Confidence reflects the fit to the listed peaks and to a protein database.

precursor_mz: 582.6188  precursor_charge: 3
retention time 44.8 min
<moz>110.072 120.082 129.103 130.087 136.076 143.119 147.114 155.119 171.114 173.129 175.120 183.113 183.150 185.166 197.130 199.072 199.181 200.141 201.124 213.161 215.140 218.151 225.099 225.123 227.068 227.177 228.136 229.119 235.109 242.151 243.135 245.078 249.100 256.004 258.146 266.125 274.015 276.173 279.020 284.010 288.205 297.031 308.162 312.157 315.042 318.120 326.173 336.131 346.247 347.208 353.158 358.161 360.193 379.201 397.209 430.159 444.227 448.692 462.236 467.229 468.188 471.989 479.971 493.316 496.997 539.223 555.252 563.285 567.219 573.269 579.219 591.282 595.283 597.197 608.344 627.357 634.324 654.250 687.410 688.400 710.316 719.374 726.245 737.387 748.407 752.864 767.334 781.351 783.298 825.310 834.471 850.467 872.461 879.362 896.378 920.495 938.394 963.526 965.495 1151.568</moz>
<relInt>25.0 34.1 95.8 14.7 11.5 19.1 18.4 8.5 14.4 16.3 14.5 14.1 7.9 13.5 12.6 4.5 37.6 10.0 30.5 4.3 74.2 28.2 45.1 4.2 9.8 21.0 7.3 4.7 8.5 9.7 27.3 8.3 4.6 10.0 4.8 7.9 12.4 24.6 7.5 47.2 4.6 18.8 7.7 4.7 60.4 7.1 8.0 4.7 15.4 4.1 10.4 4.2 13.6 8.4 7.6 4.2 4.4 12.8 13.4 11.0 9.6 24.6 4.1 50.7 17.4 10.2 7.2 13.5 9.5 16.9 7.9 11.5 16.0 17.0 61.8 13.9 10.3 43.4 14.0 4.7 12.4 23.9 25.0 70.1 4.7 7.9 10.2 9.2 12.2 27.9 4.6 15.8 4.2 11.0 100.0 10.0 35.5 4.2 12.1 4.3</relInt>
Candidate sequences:
* LESHQDADIEDFKAK (prob. 0.99)
Mods: none
Calculated mass: 1744.8268 Da
Mass error: +4.4 ppm
Intensity explained: 48%
Protein match: Endoplasmic reticulum chaperone BiP (HSPA5, P11021)
Position in protein: 605-619
Taxon: Homo sapiens
Residues whose order the peaks leave open: L1-E2, S3-H4
Fragment annotation: y(1) at 147.114, y(2) at 218.151, y(3) at 346.247, y(4) at 493.316, y(5) at 608.344, y(6) at 737.387, y(7) at 850.467, y(8) at 965.495, y(10) at 1151.568, b(2) at 243.135, b(4) at 467.229, b(5) at 595.283, b(6) at 710.316, b(7) at 781.351, b(8) at 896.378, b(8)++ at 448.692, y(1)-H2O at 129.103, y(1)-NH3 at 130.087, y(2)-H2O at 200.141, y(2)-NH3 at 201.124, y(6)-H2O at 719.374, y(6)-H2O++ at 360.193, b(2)-H2O at 225.123, b(3)-H2O at 312.157, a(2) at 215.140, int. FKA at 347.208, int. SHQ at 353.158, int. DIE at 358.161, int. QDAD at 430.159, int. DFKA at 462.236, int. SHQD at 468.188, H immonium at 110.072, F immonium at 120.082

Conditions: The origin of the sample is Homo sapiens. Fragment ions were generated by HCD.